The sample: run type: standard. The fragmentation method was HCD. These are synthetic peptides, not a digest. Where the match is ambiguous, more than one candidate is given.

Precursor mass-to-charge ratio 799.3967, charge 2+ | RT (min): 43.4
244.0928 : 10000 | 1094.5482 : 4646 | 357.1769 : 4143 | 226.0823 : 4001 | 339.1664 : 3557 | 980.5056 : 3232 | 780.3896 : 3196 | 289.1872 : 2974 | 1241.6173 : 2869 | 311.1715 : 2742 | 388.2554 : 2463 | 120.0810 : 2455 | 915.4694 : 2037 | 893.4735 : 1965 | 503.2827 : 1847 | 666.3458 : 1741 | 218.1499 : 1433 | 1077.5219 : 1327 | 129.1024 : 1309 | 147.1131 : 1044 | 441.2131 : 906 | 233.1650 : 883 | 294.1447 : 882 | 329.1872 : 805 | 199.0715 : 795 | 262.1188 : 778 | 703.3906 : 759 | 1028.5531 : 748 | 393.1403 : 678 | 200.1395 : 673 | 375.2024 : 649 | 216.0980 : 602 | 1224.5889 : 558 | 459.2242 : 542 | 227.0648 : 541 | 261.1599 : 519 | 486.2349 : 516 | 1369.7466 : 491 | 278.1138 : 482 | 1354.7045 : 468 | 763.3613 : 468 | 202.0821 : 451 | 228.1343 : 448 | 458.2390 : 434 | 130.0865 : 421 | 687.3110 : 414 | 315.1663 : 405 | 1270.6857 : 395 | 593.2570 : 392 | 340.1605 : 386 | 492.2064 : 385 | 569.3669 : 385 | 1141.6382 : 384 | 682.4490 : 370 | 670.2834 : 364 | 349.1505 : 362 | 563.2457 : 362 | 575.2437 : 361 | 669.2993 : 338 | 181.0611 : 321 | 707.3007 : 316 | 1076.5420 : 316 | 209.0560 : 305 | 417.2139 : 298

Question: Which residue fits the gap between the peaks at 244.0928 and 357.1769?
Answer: It works out to 113.0841, which fits leucine or isoleucine (L/I) (residue mass 113.0841).

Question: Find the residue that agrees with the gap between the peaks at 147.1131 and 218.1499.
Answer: It works out to 71.0368, which fits alanine (A) (residue mass 71.0371).

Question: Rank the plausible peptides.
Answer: ENLFNSLNYDVAAK
Confidence: 0.99
Not ruled out: none

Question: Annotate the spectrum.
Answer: 244.0928 (b2), 1094.5482 (y10), 357.1769 (b3), 226.0823 (b2-H2O), 339.1664 (b3-H2O), 980.5056 (y9), 780.3896 (y7), 289.1872 (y3), 1241.6173 (y11), 388.2554 (y4), 120.0810 (imm. F), 893.4735 (y8), 503.2827 (y5), 666.3458 (y6), 218.1499 (y2), 1077.5219 (y10-NH3), 129.1024 (y1-H2O), 147.1131 (y1), 233.1650 (int. LF-CO), 262.1188 (int. FN), 393.1403 (int. NYD), 200.1395 (y2-H2O), 375.2024 (int. NLF), 216.0980 (a2), 1224.5889 (y11-NH3), 227.0648 (b2-NH3), 261.1599 (int. LF), 486.2349 (b4-H2O), 278.1138 (int. NY), 1354.7045 (y12), 763.3613 (y7-NH3), 202.0821 (int. NS), 228.1343 (int. NL), 130.0865 (y1-NH3), 687.3110 (b6-H2O), 315.1663 (int. NSL), 492.2064 (int. NYDV), 349.1505 (int. FNS), 1076.5420 (y10-H2O)
Further peaks fit a co-eluting peptide: KVVEILPDFQVPGR (2+, m/z 798.96): 569.3669 (b5), 682.4490 (b6), 703.3906 (y6), 915.4694 (y8), 1028.5531 (y9), 1141.6382 (y10), 1270.6857 (y11), 1369.7466 (y12)